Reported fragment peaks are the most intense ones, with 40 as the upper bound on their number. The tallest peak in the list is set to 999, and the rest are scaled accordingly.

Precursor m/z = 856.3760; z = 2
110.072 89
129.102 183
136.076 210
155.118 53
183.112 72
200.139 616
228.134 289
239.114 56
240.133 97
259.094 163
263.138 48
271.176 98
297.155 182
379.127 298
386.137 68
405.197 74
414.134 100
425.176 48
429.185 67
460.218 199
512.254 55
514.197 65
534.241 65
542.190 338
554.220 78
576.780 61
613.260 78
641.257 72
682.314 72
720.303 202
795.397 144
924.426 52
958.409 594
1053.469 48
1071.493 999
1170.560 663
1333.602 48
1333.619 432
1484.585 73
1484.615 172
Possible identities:
#1 NIC[+47.9847]YVITHGEEKEE (probable)
Calculated mass: 1710.7407 Da | Error: -1.9 ppm | Matched intensity: 79% | Cleavages seen: 9 of 13 | Order taken from the database: N1-I2, G9-E10, K12-E14
Matched peaks:
- y3, 405.20
- y4, 534.24
- y6, 720.30
- y7^2, 429.19
- y8, 958.41
- y9, 1071.49
- y10, 1170.56
- y11, 1333.62
- y12, 1484.62
- b2, 228.13
- b3, 379.13
- b4, 542.19
- b5, 641.26
- y2-H2O, 259.09
- y10-H2O^2, 576.78
- a2, 200.14
- a4, 514.20
- a5, 613.26
- internal-TH, 239.11
- internal-YV, 263.14
- internal-C[+47.9847]YV, 414.13
- internal-THGE, 425.18
- Imm-H, 110.07
- Imm-Y, 136.08

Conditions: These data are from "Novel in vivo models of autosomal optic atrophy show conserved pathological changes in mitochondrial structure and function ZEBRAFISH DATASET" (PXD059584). Species of origin: Danio rerio. 25 larval heads lysed in LYSE buffer with beads and sonication; iST kit (PreOmics) digestion; C18 nano-LC (Ultimate 3000 RSLCnano) on Q Exactive, HCD; MaxQuant label-free quantification. Recorded for this sample: material: larval heads. The proteins underwent trypsin digestion. Instrument: Q Exactive. Where isotope peaks gave a fragment's charge, it was converted to its singly charged m/z.